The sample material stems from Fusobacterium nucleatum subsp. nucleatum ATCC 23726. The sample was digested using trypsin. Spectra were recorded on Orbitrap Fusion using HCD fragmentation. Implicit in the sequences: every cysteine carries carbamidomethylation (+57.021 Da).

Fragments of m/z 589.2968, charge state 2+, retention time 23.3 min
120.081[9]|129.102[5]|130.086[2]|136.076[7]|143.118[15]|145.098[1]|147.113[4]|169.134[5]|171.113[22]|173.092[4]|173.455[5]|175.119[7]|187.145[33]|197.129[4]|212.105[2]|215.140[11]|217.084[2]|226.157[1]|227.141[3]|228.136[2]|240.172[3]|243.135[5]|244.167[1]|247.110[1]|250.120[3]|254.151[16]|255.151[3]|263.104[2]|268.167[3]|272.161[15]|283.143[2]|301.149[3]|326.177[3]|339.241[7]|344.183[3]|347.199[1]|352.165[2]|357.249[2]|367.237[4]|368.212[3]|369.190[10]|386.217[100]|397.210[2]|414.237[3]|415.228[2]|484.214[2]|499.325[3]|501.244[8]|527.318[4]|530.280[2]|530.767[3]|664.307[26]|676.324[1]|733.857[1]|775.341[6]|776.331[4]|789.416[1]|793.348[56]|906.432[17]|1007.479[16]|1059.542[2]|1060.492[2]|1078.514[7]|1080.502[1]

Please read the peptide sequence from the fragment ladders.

The neutral mass is 1176.579 Da for the 2+ precursor at m/z 589.2968.

y ladder (C-terminus first), start = water + proton (19.018):
y1 175.119: +156.101 = R
y3 386.217: +211.098 = a gap that may be N + P (this step gives no order)
y4 501.244: +115.027 = D
y5 664.307: +163.063 = Y
y6 793.348: +129.041 = E
y7 906.432: +113.084 = L/I
y8 1007.479: +101.047 = T
y9 1078.514: +71.035 = A
Whole peptide (MH+) minus the last y ion: 99.07 = V

Beginning at a proton (1.007), read the b ions from the N-terminus:
b2 171.113: +170.106 = a gap that may be A + V, or G + L/I (this step gives no order)
b3 272.161: +101.048 = T

From these steps alone: VATLEYD<211.098>R. L is written for L/I.

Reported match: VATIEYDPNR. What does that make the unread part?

Gap 211.098 -> PN (211.096)
The peptide's calculated mass is 1176.578 Da.

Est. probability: 99%
Peak annotations:
136.076: Imm-Y
143.118: a2
145.098: int(AT-28)
171.113: b2
173.092: int(AT)
175.119: y1
187.145: int(TI-28)
197.129: int(TI-18)
212.105: int(PN)
215.140: int(TI)
243.135: int(IE)
244.167: a3
254.151: b3-18
272.161: b3
344.183: int(TIE)
367.237: b4-18
369.190: y3-17
386.217: y3
484.214: y4-17
501.244: y4
664.307: y5
775.341: y6-18
793.348: y6
906.432: y7
1007.479: y8
1078.514: y9